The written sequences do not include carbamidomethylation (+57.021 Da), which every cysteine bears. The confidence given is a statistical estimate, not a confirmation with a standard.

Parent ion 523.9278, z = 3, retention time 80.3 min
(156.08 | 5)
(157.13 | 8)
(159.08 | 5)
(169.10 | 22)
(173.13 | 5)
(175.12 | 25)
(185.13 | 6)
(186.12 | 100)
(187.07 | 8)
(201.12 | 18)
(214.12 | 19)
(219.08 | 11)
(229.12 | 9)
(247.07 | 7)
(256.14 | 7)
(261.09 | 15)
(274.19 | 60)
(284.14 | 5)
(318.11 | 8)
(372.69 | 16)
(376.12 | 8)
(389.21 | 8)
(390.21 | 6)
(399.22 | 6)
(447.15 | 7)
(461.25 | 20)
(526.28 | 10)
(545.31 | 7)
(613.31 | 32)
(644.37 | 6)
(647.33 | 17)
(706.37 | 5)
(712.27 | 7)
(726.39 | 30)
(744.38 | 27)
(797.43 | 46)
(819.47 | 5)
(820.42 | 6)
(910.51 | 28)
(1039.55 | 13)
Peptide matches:
* NVADMELALSHDVR (0.99)
PTMs: none; Chemical formula: C65H108N20O23S; Calculated monoisotopic mass: 1568.7617 Da; Precursor error: -0.1 ppm; Neutral mass: 1568.762 Da; Order not shown by the fragments: N1-V2, A3-M5, S10-H11
Labelled peaks: 157.13 LA-CO internal | 159.08 AD-CO internal | 173.13 LS-CO internal | 175.12 y1 | 185.13 LA internal | 186.12 a2 | 187.07 AD internal | 201.12 LS internal | 214.12 b2 | 219.08 DM-CO internal | 247.07 DM internal | 261.09 ME internal | 274.19 y2 | 318.11 ADM internal | 376.12 DME internal | 389.21 y3 | 390.21 y7-H2O^2 | 399.22 y7^2 | 447.15 ADME internal | 613.31 y5 | 726.39 y6 | 797.43 y7 | 910.51 y8 | 1039.55 y9

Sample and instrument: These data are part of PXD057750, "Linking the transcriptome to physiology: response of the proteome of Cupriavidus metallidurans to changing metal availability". The biological source of the sample is Cupriavidus metallidurans CH34. The sample: medium: Tris-buffered mineral salt medium with sodium gluconate. For digestion, trypsin was used. Spectra were acquired by HCD fragmentation; the instrument was Orbitrap Exploris 480.